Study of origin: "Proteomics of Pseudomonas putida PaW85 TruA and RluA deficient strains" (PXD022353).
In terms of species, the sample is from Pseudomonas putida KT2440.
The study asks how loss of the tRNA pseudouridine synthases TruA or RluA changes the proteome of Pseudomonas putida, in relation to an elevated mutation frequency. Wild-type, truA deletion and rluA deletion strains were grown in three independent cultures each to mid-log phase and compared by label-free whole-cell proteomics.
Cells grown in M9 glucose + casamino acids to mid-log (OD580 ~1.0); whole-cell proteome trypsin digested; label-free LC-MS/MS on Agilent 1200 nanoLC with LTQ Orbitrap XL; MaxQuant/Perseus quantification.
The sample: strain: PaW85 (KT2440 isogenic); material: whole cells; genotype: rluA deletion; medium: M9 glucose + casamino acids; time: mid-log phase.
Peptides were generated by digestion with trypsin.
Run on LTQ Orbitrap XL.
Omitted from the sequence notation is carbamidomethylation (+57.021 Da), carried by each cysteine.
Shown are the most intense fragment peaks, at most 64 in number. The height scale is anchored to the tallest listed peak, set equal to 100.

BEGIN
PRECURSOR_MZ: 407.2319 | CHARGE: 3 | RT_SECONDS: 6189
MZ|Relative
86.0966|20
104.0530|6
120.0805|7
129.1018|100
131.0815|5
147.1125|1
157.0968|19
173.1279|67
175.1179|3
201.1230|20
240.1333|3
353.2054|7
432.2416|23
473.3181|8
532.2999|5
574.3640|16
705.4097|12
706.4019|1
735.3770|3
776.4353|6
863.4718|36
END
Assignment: GVTVSAMTGLRK
Probability: 99%
Theoretical neutral mass: 1218.6754 Da; Cleavages seen: 7 of 11; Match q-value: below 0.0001; Protein match: Large ribosomal subunit protein uL10 (rplJ, Q88QP3); Position in protein: 32-43; Protein's organism: Pseudomonas putida; Observed mass: 1218.674 Da; Residues the ladder does not order: G1-V2, T3-V4, G9-R11
Peak assignments: 86.10 [immonium L/I], 104.05 [immonium M], 129.10 [a2], 147.11 [y1], 157.10 [b2], 173.13 [internal-VT-CO], 201.12 [internal-VT], 240.13 [b3-H2O], 353.21 [y6++], 432.24 [y8++], 473.32 [y4], 532.30 [y10++], 574.36 [y5], 705.41 [y6], 776.44 [y7], 863.47 [y8]